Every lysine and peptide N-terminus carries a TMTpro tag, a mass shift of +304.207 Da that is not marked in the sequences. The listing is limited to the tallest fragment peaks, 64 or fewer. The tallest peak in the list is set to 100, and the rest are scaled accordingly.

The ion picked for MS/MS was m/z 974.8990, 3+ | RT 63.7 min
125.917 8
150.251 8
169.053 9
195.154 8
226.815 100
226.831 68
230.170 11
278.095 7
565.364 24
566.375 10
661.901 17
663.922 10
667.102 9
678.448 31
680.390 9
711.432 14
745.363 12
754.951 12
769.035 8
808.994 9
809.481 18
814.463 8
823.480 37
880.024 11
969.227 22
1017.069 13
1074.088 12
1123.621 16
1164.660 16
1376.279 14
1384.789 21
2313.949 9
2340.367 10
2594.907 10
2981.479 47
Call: QATKGEVVSHIASDNVLGGK
Confidence: high, 90%
Other possibilities: none close
Molecular formula: C109[13C]21H219N29[15N]6O39
Calculated mass: 2921.6756 Da
Precursor mass error: -0.1 ppm
Backbone bonds with an ion: 7 of 19
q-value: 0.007
Measured neutral mass: 2921.675 Da
Stretches of unproven order: Q1-V7, A12-V16, G18-K20
Matched peaks: 823.480 -> b10^2+, 678.448 -> y4, 565.364 -> y3, 969.227 -> prec-17^3+, 661.901 -> b7^2+, 1164.660 -> y9, 711.432 -> b8^2+, 754.951 -> b9^2+, 880.024 -> b11^2+

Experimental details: Enzymatic digestion was performed using trypsin. The mass spectrometer used for acquisition was Orbitrap Fusion Lumos.